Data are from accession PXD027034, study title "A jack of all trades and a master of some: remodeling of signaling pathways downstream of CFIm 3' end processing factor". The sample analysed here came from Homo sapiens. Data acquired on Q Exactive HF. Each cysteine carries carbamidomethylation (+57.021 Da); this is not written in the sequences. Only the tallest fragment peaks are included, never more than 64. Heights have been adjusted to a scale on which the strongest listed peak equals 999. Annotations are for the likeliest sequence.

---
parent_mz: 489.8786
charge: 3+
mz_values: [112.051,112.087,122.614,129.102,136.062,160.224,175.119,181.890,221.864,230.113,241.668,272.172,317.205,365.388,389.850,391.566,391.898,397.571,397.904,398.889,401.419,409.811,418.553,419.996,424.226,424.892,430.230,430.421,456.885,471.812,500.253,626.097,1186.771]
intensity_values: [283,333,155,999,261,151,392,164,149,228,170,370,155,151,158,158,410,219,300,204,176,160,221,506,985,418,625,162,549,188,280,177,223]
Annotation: none made
Ranking: no peptide assigned